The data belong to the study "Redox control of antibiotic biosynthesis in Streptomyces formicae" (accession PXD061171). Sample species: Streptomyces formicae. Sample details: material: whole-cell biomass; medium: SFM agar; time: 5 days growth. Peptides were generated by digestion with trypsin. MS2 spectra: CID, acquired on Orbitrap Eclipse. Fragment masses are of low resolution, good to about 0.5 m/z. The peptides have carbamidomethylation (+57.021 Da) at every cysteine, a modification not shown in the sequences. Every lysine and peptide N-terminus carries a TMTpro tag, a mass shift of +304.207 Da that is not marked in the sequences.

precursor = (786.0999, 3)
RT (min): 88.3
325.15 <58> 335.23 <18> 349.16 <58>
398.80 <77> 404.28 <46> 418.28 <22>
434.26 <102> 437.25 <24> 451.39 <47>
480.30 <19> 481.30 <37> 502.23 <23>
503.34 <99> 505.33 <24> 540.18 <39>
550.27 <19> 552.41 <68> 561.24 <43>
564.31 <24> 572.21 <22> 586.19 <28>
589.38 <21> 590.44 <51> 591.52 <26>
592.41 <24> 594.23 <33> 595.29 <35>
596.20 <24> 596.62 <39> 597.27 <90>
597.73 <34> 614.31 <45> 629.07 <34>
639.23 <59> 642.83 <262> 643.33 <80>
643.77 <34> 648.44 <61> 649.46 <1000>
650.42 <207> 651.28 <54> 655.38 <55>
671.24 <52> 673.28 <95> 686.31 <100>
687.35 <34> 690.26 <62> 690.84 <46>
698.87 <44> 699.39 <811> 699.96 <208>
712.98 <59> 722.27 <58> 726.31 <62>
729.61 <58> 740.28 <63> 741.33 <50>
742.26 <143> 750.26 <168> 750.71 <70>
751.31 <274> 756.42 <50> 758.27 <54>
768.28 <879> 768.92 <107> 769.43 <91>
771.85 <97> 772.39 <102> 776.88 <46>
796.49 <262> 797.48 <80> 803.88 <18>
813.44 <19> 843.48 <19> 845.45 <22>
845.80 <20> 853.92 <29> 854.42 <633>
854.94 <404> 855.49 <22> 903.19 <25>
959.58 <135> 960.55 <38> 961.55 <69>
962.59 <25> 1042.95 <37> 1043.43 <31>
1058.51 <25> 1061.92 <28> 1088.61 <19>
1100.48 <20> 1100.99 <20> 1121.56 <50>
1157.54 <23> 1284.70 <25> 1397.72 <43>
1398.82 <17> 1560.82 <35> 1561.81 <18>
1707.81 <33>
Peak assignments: 404.28: b1; 434.26: y1-NH3; 451.39: y1; 481.30: b8^2; 503.34: b2; 552.41: y2; 590.44: b3; 591.52: b3 isotope; 642.83: b10^2; 649.46: y3; 650.42: y3 isotope; 699.39: b11^2; 771.85: b12-H2O^2; 796.49: y4; 797.48: y4 isotope; 854.42: b13^2; 959.58: y5; 960.55: y5 isotope; 961.55: b8; 962.59: b8 isotope; 1121.56: b9; 1284.70: b10; 1397.72: b11; 1398.82: b11 isotope; 1560.82: b12; 1561.81: b12 isotope; 1707.81: b13
First choice: VVSGTGGVCYLYFPTK (high)
PTMs: only the fixed ones
Molecular formula: C97[13C]14H172N20[15N]4O29S
Calculated monoisotopic mass: 2355.2794 Da
Error: -0.6 ppm
Cleavages seen: 11 of 15
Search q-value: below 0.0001
Protein match: Peptidase C39-like domain-containing protein (KY5_1182c, A0A291Q361)
Precursor neutral mass: 2355.278 Da